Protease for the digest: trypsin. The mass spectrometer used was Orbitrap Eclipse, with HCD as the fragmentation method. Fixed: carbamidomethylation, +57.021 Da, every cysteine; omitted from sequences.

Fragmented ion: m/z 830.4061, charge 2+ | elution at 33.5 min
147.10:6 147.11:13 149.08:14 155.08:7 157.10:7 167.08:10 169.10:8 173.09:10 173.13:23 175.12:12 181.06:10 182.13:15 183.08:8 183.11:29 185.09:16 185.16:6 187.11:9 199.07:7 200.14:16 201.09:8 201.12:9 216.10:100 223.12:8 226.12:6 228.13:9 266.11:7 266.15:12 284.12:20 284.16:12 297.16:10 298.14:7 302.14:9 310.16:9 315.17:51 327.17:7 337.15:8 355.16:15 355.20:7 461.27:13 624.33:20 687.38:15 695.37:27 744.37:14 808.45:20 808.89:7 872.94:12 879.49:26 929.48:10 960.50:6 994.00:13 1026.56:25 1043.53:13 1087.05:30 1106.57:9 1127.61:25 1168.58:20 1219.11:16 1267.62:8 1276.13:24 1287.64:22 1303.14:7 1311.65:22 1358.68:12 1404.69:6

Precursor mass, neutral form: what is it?
Using (m/z − 1.00728) × 2, the mass is 1658.798 Da.

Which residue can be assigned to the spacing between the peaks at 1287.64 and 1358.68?
Difference 71.04, in line with alanine (A) (residue mass 71.04).

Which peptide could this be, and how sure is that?
EATACTFALAYGSAVK [secure]

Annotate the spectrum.
y1 (147.11) | a2 (173.09) | b2-H2O (183.08) | b2 (201.09) | internal-GSA (216.10) | b3-H2O (284.12) | b3 (302.14) | internal-GSAV (315.17) | b4-H2O (355.16) | y5 (461.27) | y6 (624.33) | y7 (695.37) | y8 (808.45) | y9 (879.49) | y10 (1026.56) | y11 (1127.61) | y12 (1287.64) | y13 (1358.68)